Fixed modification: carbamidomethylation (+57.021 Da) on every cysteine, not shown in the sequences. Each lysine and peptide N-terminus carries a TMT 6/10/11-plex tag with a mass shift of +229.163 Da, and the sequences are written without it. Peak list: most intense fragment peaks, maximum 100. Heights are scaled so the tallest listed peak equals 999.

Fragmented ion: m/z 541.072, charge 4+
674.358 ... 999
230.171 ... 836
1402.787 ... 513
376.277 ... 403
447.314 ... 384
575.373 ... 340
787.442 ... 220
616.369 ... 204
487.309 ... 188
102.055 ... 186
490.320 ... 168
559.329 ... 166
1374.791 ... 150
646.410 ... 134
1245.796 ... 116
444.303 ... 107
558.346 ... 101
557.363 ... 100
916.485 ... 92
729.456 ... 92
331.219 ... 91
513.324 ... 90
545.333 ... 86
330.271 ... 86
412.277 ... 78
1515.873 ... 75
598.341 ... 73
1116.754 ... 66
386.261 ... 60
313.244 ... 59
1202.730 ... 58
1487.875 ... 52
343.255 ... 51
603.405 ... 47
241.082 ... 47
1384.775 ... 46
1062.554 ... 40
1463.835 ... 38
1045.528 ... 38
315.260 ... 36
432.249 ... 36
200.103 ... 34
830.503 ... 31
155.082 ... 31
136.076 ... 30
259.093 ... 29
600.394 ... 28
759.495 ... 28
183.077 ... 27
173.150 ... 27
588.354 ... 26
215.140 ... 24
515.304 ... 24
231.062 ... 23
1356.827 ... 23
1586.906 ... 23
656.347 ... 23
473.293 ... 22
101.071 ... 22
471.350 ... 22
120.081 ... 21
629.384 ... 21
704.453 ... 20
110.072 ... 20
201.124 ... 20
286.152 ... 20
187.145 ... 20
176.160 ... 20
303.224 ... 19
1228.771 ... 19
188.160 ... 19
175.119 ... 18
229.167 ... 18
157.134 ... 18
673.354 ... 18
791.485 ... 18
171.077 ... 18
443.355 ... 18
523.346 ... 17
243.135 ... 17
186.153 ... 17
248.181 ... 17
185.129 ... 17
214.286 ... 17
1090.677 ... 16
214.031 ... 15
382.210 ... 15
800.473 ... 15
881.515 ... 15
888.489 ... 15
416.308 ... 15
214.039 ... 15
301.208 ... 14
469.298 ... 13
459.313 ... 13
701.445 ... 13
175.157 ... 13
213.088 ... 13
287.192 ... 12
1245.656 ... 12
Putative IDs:
- TIDDLEEKLAQAK (0.99)
Modifications: only the fixed ones; Monoisotopic mass: 2160.2610 Da; Explained intensity: 75%; Source protein: Tropomyosin alpha-4 chain (TPM4, P67936); Location: 216-228; Measured neutral mass: 2160.259 Da
Labelled peaks: 376.277 is y1, 447.314 is y2, 575.373 is y3, 646.410 is y4, 759.495 is y5, 1116.754 is y6, 1245.796 is y7, 331.219 is b1, 444.303 is b2, 559.329 is b3, 674.358 is b4, 787.442 is b5, 916.485 is b6, 1045.528 is b7, 1402.787 is b8, 1515.873 is b9, 1586.906 is b10, 557.363 is y3-H2O, 558.346 is y3-NH3, 629.384 is y4-NH3, 1228.771 is y7-NH3, 1356.827 is y8-H2O, 656.347 is b4-H2O, 1384.775 is b8-H2O, 303.224 is a1, 416.308 is a2, 888.489 is a6, 1374.791 is a8, 1487.875 is a9, 157.134 is int LA-CO, 185.129 is int LA, 200.103 is int AQ, 215.140 is int LE-CO, 231.062 is int DD, 241.082 is int EE-H2O, 243.135 is int LE, 259.093 is int EE, 443.355 is int KL-CO, 459.313 is int EK-CO, 469.298 is int EK-H2O, 471.350 is int KL, 487.309 is int EK, 600.394 is int EKL, 101.071 is immonium Q, 102.055 is immonium E, 230.171 is intact tag

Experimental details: The sample was taken from Homo sapiens. Protease: trypsin. The spectra were recorded on Q Exactive HF-X. Fragment peaks have been charge-reduced to 1+ wherever their charge could be determined.